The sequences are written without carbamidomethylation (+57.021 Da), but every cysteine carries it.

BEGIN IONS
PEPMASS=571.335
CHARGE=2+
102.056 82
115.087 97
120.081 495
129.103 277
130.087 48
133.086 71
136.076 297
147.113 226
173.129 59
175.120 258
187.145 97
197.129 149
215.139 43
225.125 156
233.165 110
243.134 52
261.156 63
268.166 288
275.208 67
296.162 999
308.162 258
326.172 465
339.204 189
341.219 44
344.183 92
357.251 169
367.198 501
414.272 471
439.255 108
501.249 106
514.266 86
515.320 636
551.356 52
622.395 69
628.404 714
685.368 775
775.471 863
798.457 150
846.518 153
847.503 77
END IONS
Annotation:
147.113 y1 +K
357.251 y3 +PL
414.272 y4 +G
515.320 y5 +T
628.404 y6 +L
775.471 y7 +F
846.518 y8 +A
225.125 b2 +[Gln->pyro-Glu]-QL
296.162 b3 +A
367.198 b4 +A
514.266 b5 +F
129.103 y1-H2O
130.087 y1-NH3
197.129 a2
268.166 a3
339.204 a4
187.145 LT-CO internal
215.139 LT internal
120.081 imm F
Rank 1: [Gln->pyro-Glu]-QLAAFLTGPLK
P(correct): 0.99
Other candidates: n/a
Formula: C55H88N12O14 | Theoretical neutral mass: 1140.6543 Da | Explained intensity: 66% | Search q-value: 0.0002 | Neutral mass: 1140.655 Da | Stretches of unproven order: Q1-L2, P9-L10

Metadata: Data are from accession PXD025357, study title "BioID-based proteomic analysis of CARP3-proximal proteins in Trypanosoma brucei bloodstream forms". The sample material stems from Trypanosoma brucei. Recorded for this sample: material: cells; time: bloodstream form. The protease used was trypsin. Which instrument? Q Exactive. Multiply charged fragments may be listed at their singly charged m/z, since the data were charge-deconvoluted.